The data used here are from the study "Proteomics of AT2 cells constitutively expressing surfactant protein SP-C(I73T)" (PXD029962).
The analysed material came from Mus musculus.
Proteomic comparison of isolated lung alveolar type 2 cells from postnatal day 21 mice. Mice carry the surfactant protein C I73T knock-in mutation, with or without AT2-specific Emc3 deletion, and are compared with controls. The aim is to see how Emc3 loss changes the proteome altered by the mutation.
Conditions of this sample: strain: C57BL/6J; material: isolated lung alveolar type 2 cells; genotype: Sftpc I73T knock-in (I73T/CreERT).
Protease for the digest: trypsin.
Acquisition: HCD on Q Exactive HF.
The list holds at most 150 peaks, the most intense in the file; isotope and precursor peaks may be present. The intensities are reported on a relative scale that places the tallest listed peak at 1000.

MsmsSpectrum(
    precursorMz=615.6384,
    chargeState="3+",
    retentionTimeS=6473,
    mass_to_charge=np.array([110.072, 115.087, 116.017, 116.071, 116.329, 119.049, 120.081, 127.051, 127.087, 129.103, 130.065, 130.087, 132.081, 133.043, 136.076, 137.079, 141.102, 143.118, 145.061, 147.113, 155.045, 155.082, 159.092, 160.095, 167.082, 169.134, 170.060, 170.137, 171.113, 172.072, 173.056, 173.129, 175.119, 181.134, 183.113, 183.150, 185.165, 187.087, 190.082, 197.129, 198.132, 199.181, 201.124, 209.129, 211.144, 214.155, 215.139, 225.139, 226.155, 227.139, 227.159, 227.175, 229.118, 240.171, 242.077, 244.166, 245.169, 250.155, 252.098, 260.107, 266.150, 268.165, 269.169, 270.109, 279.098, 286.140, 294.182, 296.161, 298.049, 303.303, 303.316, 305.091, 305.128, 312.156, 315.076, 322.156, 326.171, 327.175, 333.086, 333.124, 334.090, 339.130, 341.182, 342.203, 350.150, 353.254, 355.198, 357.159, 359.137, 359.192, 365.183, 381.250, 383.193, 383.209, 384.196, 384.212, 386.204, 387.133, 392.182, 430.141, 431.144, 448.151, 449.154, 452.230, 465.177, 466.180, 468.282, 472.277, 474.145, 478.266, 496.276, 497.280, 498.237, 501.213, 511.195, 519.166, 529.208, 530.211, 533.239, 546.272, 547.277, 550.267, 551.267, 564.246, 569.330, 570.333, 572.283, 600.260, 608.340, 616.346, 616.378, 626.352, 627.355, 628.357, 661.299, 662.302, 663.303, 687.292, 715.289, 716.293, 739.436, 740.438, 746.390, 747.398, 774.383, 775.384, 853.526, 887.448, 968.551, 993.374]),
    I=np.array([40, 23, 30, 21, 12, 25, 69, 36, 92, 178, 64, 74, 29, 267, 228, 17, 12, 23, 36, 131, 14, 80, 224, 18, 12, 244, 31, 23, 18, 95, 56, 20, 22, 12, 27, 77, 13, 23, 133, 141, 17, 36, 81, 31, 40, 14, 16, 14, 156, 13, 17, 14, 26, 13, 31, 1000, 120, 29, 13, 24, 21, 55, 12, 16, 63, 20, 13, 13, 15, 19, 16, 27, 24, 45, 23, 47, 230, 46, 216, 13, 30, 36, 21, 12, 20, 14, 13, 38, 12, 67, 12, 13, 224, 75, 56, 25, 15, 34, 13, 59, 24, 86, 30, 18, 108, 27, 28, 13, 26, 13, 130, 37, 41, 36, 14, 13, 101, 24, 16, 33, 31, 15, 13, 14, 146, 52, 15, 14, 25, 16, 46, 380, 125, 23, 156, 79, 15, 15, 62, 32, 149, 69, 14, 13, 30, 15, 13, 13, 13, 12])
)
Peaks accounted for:
y1 147.113
y2 244.166
y3 359.192
y4 472.277
y5 569.330
y6 626.352
y7 739.436
b2 173.056
b3 333.086
b4 430.141
b5 529.208
b6 715.289
b8 993.374
y1-18 129.103
y1-17 130.087
y2-18 226.155
y2-17 227.139
y3-18 341.182
y6-18 608.340
b2-18 155.045
b3-18 315.076
b5-18 511.195
a2 145.061
a3 305.091
a5 501.213
a6 687.292
internal GP-28 127.087
internal IG-28 143.118
internal GP 155.082
internal PV-28 169.134
internal IG 171.113
internal PL-28 183.150
internal PV 197.129
internal II-28 199.181
internal DI-28 201.124
internal PL 211.144
internal II 227.175
internal DI 229.118
internal IGP 268.165
internal YD 279.098
internal WY-28 322.156
internal PLD 326.171
internal DII 342.203
internal WY 350.150
internal C[Carbamidomethyl]PV 357.159
internal IIGP 381.250
internal GPLD 383.193
internal PVW 383.209
internal YDI 392.182
internal WYD 465.177
internal PVWY 546.272
internal VWYD 564.246
internal PVWYD 661.299
internal PVWYDI 774.383
C(cam) immonium 133.043
Y immonium 136.076
W immonium 159.092
Y immonium M+1 137.079
W immonium M+1 160.095
internal PV-28 M+1 170.137
internal PV M+1 198.132
y2-18 M+1 227.159
y2 M+1 245.169
internal IGP M+1 269.169
internal PLD M+1 327.175
b3 M+1 334.090
internal GPLD M+1 384.196
internal PVW M+1 384.212
b4 M+1 431.144
internal WYD M+1 466.180
b5 M+1 530.211
y5 M+1 570.333
y6 M+1 627.355
y6 M+2 628.357
internal PVWYD M+1 662.302
internal PVWYD M+2 663.303
b6 M+1 716.293
y7 M+1 740.438
internal PVWYDI M+1 775.384
Interpretation: DGC[Carbamidomethyl]PVWYDIIGPLDPK
Est. probability: 99%
PTMs: carbamidomethylation on C3; Formula: C85H125N19O25S; Calculated monoisotopic mass: 1843.8815 Da; Organism: Mus musculus; Neutral mass: 1843.893 Da